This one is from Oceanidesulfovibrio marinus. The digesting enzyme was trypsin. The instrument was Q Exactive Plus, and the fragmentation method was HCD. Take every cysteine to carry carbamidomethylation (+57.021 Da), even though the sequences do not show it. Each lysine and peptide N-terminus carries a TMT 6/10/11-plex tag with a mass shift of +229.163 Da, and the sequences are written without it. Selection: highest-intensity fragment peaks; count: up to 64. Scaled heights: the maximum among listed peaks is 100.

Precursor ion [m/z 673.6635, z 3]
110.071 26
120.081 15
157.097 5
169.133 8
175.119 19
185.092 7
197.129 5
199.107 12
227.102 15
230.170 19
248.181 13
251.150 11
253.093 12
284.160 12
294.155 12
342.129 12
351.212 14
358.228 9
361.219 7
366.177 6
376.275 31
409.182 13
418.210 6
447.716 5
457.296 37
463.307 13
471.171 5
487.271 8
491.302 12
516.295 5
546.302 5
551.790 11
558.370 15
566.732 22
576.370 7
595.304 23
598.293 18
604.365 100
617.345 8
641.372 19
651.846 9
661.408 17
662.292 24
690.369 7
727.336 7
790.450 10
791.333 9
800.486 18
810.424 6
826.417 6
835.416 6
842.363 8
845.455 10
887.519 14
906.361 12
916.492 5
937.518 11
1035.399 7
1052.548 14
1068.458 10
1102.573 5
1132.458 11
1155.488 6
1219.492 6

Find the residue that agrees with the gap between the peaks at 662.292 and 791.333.
The difference is 129.041, which corresponds to glutamate (E), residue mass 129.043.

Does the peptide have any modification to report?
Yes, as follows: oxidation on M14.

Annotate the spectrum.
175.12,y1
662.29,y5
791.33,y6
906.36,y7
1035.40,y8
1132.46,y9
566.73,y9(2+)
1219.49,y10
358.23,b2
457.30,b3
604.37,b4
800.49,b6
887.52,b7
598.29,y5-CH4SO
727.34,y6-CH4SO
842.36,y7-CH4SO
1068.46,y9-CH4SO
1155.49,y10-CH4SO
576.37,a4
284.16,internal PVS
342.13,internal PED
471.17,internal PEDE
120.08,imm(F)
230.17,whole tag

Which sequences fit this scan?
GAVFPVSPEDEPNM(ox)ER (very strong, 99%)